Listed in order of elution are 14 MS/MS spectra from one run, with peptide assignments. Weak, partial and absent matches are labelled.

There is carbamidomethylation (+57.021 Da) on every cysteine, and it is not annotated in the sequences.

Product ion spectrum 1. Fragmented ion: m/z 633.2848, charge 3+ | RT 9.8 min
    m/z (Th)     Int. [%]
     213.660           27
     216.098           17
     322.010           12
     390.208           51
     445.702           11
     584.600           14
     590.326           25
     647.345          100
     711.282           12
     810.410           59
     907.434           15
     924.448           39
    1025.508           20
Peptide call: GSGGGGGGGGQGSTNYGK(lac)SQR
Certainty: possible, 40%
Lower-ranked matches: -
Ion assignments: y5 = 647.345, y6 = 810.410, y3 = 390.208, y7 = 924.448, y4 = 590.326, y8 = 1025.508, TN internal = 216.098, y7-17 = 907.434, b11-18 = 711.282

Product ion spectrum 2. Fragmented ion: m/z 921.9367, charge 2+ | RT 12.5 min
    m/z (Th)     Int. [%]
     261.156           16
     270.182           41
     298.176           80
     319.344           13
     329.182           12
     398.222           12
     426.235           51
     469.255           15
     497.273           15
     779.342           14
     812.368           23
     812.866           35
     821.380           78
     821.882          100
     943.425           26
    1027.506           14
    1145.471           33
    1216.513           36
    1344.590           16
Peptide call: SLPK(lac)QASDTGSNDAHNK as its M+1 isotope
Certainty: probable, 90%
Lower-ranked matches: -
Ion assignments: y15^2+ 13C = 821.882, b3 = 298.176, y15^2+ = 821.380, PK(lac)Q internal = 426.235, a3 = 270.182, y12 = 1216.513, y15-17^2+ = 812.866, y11 = 1145.471, y9 = 943.425, y15-18^2+ = 812.368, y2 = 261.156, y13 = 1344.590, y4 = 469.255, PK(lac)QA internal = 497.273, K(lac)Q internal = 329.182, y3 = 398.222

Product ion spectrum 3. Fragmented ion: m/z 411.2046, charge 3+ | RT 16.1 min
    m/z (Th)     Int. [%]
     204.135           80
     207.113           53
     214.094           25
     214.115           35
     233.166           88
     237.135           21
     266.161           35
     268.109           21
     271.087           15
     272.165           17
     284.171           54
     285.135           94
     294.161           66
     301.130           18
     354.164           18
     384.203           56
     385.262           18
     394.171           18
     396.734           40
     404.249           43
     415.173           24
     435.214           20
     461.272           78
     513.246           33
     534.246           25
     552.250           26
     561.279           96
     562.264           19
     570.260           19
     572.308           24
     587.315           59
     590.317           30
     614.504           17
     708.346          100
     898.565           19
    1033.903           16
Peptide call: FHVEEEGK(lac)GK
Certainty: likely, 75%
Lower-ranked matches: -
Ion assignments: b2 = 285.135, y2 = 204.135, y4 = 461.272, b3 = 384.203, y3 = 404.249, b4 = 513.246, y5 = 590.317, b9-18^2+ = 534.246, y5-18 = 572.308

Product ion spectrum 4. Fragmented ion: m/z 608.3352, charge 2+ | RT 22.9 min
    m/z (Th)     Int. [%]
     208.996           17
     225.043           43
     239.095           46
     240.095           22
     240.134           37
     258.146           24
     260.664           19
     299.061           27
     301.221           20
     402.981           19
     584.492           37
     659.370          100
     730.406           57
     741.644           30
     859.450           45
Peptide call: LGSVEAPK(lac)TNK
Certainty: unlikely, 35%
Lower-ranked matches: -
Ion assignments: y5 = 659.370, y6 = 730.406, y7 = 859.450, b3-18 = 240.134, b3 = 258.146

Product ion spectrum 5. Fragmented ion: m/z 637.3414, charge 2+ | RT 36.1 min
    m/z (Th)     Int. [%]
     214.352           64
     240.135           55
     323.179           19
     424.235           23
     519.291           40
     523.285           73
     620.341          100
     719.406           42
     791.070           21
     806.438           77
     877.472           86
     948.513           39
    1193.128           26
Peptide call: LDPAASVTGSK(lac)R
Certainty: probable, 90%
Lower-ranked matches: -
Ion assignments: y5 = 620.341, y8 = 877.472, y7 = 806.438, y10^2+ = 523.285, PAA internal = 240.135, y6 = 719.406, y4 = 519.291, y9 = 948.513

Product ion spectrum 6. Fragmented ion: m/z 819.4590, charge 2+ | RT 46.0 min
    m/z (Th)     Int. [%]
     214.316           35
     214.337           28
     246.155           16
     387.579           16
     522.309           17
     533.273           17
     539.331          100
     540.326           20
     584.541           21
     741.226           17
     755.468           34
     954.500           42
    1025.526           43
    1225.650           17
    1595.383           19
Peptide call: VLAQK(lac)ASEAQPPVAR as its M+1 isotope
Certainty: possible, 40%
Lower-ranked matches: -
Ion assignments: y5 = 539.331, y10 = 1025.526, y9 = 954.500, y11 = 1225.650, y5-17 = 522.309, y2 = 246.155

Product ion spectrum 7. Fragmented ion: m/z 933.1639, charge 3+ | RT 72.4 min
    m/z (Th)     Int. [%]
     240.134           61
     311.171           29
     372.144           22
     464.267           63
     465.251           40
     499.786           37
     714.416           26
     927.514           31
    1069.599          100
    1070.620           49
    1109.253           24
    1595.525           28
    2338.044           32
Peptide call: K(lac)TKAAAAAAAAAPAAAATAPTTAATTAATAAQ
Certainty: unlikely, 25%
Lower-ranked matches: KTK(lac)AAAAAAAAAPAAAATAPTTAATTAATAAQ [unlikely, 10%]
The peaks do not settle the modification site.
Ion assignments (best match): b12 = 1069.599, b10^2+ = 464.267, AAP internal = 240.134, b11^2+ = 499.786, AAAP internal = 311.171, b7 = 714.416

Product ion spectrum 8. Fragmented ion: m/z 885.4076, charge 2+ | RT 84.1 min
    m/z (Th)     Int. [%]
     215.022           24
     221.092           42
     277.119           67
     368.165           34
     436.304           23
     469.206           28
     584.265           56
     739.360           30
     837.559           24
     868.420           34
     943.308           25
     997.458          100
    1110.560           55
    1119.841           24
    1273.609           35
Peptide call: GYFEYIEENK(lac)YSR
Certainty: probable, 85%
Lower-ranked matches: -
Ion assignments: y7 = 997.458, FE internal = 277.119, y8 = 1110.560, b2 = 221.092, y9 = 1273.609, y6 = 868.420, b3 = 368.165

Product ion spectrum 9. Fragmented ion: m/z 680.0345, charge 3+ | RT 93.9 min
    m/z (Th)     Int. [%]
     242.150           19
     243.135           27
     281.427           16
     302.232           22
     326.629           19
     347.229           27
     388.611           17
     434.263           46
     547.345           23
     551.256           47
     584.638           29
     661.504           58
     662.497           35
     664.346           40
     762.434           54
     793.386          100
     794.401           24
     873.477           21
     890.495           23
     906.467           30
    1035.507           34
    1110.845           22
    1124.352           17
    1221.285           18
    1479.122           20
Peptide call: HGVQELEIELQSQLSK(lac)K
Certainty: probable, 90%
Lower-ranked matches: -
Ion assignments: b7 = 793.386, y6 = 762.434, b5 = 551.256, y3 = 434.263, b6 = 664.346, b9 = 1035.507, b8 = 906.467, y2 = 347.229, EL internal = 243.135, b14-17^2+ = 794.401, y7 = 890.495, y4 = 547.345, y7-17 = 873.477, LQ internal = 242.150

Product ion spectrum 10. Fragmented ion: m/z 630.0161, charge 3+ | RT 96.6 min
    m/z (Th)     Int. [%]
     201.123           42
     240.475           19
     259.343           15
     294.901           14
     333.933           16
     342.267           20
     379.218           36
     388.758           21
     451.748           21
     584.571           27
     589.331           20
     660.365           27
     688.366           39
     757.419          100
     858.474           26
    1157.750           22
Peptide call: EVPNYK(lac)LITPAVVSER as its M+1 isotope
Certainty: possible, 40%
Lower-ranked matches: -
Ion assignments: y7 = 757.419, a2 = 201.123, PNYK(lac)L internal = 688.366, y7^2+ = 379.218, y6 = 660.365, y8 = 858.474, y5 = 589.331

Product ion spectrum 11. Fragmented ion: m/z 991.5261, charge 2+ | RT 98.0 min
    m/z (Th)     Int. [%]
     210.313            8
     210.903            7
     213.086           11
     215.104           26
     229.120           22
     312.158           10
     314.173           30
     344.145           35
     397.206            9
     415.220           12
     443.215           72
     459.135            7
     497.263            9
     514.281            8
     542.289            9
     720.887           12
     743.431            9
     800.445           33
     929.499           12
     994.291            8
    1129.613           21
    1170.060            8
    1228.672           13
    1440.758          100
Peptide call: VDVEVPDVSLEGPEGK(lac)LK
Certainty: probable, 85%
Lower-ranked matches: -
Ion assignments: y13 = 1440.758, b4 = 443.215, DVE internal = 344.145, y7 = 800.445, b3 = 314.173, b2 = 215.104, VE internal = 229.120, y10 = 1129.613, y11 = 1228.672, y13^2+ = 720.887, a4 = 415.220, y8 = 929.499, PD internal = 213.086, VPD internal = 312.158, LEGP internal = 397.206, y6 = 743.431, b5 = 542.289

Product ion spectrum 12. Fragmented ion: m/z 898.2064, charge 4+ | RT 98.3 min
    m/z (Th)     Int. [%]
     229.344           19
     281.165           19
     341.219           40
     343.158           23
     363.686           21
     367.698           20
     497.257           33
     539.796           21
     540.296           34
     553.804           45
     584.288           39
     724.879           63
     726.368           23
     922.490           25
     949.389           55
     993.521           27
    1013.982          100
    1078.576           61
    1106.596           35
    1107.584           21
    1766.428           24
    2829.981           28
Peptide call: K(lac)PGYHAPVALLNDIPQSTEQYDPFAEHRPPK as its M+2 isotope
Certainty: possible, 40%
Lower-ranked matches: -
Ion assignments: y17^2+ = 1013.982, b13^2+ = 724.879, y9 = 1078.576, b10^2+ = 553.804, y3 = 341.219, b10 = 1106.596, y9^2+ 13C = 540.296, b9^2+ = 497.257, b9 = 993.521, b8 = 922.490, b6 = 726.368, y9^2+ = 539.796, b6^2+ = 363.686, b20-18^2+ = 1107.584

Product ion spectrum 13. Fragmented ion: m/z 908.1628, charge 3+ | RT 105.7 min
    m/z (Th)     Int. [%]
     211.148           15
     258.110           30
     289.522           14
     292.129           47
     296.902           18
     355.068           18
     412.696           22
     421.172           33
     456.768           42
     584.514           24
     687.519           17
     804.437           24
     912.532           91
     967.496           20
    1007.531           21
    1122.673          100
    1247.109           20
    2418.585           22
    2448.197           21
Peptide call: K(lac)LAQQYYLVYQEPIPTAQLVQR as its M+1 isotope
Certainty: possible, 40%
Lower-ranked matches: -
Ion assignments: y10 = 1122.673, y8 = 912.532, QY internal = 292.129, y8^2+ = 456.768, YQE internal = 421.172, QE internal = 258.110, b6 = 804.437, b7 = 967.496, PI internal = 211.148

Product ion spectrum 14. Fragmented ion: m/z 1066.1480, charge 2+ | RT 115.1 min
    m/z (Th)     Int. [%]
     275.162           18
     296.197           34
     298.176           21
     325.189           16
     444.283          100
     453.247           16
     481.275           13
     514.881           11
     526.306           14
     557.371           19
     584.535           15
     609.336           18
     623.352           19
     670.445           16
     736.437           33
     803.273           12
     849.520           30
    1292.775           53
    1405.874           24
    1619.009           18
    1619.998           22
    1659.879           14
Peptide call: VTIAQGGVLPNIQAVLLPK(lac)K
Certainty: possible, 40%
Lower-ranked matches: -
Ion assignments: y3 = 444.283, y11 = 1292.775, b3-18 = 296.197, y12 = 1405.874, PK(lac) internal = 298.176, y4 = 557.371, PNIQAV internal = 623.352, b7-18 = 609.336, y15 = 1619.009, PNIQ internal = 453.247, y5 = 670.445, LPN internal = 325.189

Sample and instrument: Biological source: Homo sapiens. Conditions of this sample: strain: HepG2; material: cells; health: hepatoblastoma; genotype: wild type; extract: lysine lactylation peptide enrichment (pan anti-Kla). Protease used: trypsin. Fragment spectra were generated by HCD and measured on Q Exactive HF.